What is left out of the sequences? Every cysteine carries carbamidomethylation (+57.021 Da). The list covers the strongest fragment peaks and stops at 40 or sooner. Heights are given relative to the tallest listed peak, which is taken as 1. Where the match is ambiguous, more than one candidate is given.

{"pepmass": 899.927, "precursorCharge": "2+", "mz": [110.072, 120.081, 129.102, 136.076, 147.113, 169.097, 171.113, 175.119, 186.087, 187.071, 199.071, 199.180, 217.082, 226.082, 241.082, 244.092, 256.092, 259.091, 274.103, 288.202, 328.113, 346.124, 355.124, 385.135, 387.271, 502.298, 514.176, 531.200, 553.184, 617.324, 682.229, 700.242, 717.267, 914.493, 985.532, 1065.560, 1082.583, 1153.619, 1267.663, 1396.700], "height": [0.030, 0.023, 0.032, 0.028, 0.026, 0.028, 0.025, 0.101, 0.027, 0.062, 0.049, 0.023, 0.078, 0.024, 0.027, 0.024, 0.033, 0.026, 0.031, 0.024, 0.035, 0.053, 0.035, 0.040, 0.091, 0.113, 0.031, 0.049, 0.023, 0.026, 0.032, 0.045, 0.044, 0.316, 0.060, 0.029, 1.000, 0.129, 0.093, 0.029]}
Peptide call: GESEENAPAPSLDDVIR 99%
Mods: none
Molecular formula: C74H119N21O31
Calculated mass: 1797.8381 Da
Share of listed intensity explained: 89%
Bond coverage: 13 of 16
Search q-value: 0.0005
Fragment matches:
169.097	int(AP)
175.119	y1
186.087	int(NA)
187.071	b2
199.071	int(ES-H2O)
217.082	int(ES)
226.082	int(EN-H2O)
241.082	int(EE-H2O)
244.092	int(EN)
256.092	b3-H2O
259.091	int(EE)
274.103	b3
288.202	y2
328.113	int(ESE-H2O)
346.124	int(ESE)
385.135	b4-H2O
387.271	y3
502.298	y4
514.176	b5-H2O
617.324	y5
700.242	b7-NH3
717.267	b7
914.493	y8
985.532	y9
1065.560	y10-NH3
1082.583	y10
1153.619	y11
1267.663	y12
1396.700	y13

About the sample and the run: The study's record names Spodoptera frugiperda and Trichoplusia ni. Sample conditions: strain: Sf21; material: cells; extract: tryptic peptides, high pH reversed-phase prefractionated; method: MaxQuant Andromeda peak list, HCD FTMS. Digestion was done with trypsin. Processing: isotope clusters collapsed and converted to charge 1; other peaks left as measured.